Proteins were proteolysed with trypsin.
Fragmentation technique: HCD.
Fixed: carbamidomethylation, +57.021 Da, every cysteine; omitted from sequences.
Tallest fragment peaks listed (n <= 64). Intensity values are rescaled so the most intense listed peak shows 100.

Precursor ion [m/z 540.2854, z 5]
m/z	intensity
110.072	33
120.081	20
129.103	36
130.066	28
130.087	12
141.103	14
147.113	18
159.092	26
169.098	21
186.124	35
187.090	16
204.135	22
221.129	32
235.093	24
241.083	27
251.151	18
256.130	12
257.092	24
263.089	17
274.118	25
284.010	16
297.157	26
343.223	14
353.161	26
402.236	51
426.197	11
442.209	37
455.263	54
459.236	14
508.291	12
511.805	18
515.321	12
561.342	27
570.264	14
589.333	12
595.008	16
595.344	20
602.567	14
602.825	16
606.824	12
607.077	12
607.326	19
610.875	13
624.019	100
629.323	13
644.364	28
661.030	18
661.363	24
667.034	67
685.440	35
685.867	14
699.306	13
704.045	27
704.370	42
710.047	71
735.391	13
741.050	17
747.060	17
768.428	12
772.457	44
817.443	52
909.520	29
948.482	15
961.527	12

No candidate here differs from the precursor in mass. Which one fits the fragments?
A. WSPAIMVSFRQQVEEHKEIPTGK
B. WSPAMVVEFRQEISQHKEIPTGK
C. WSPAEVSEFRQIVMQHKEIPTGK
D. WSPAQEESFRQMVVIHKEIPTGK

D, namely WSPAQEESFRQMVVIHKEIPTGK.

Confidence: 0.99
Assigned peaks: Imm-H (110.072), Imm-F (120.081), y1-H2O (129.103), y1-NH3 (130.087), int(PA-CO) (141.103), y1 (147.113), Imm-W (159.092), int(PA) (169.098), y2-H2O (186.124), y2 (204.135), int(IH) (251.151), int(SPA) (256.130), b2 (274.118), int(PAQ) (297.157), b3-H2O (353.161), y4 (402.236), int(PAQE) (426.197), b4 (442.209), y8++ (455.263), int(IHKE) (508.291), y9++ (511.805), y5 (515.321), y10++ (561.342), b5 (570.264), y15+++ (595.008), y15+++ isotope (595.344), y11++ (610.875), y16+++ (624.019), y6 (644.364), y17+++ (667.034), b6 (699.306), y18+++ (710.047), y7 (772.457), y8 (909.520)